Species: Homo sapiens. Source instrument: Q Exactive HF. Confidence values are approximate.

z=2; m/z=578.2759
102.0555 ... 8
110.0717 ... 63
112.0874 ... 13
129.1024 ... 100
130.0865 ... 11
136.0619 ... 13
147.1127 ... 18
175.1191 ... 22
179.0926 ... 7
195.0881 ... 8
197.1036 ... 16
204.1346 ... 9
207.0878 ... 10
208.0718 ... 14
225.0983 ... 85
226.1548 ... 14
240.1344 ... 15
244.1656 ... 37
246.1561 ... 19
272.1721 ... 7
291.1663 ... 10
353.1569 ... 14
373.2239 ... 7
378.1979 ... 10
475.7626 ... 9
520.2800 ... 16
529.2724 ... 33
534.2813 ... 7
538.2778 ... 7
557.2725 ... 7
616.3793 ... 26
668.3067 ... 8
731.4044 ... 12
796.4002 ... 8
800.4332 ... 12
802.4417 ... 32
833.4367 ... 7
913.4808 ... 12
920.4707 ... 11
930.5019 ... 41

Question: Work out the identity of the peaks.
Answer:
102.06  a_1
129.10  y_1-H2O
130.09  y_1-NH3
147.11  y_1
226.15  y_2-H2O
240.13  b_2-H2O
244.17  y_2
373.22  PFK internal
529.27  precursor-H3PO4++
616.38  y_5
800.43  y_7-H3PO4

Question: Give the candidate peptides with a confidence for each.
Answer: EKDS[+79.9663]PFKPK
Confidence: high
Not ruled out: none in contention

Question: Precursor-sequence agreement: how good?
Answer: The mass error is 0.0 ppm, as the calculated m/z is 578.2759.

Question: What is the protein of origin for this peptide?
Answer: Retinoblastoma-binding protein 5 (RBBP5, Q15291), residues 494 to 502.

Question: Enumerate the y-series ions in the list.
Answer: y1, y2 and y5.

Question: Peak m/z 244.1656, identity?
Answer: The peak at m/z 244.1656 comes from y_2, that is, the last 2 residues (PK), charge 1+.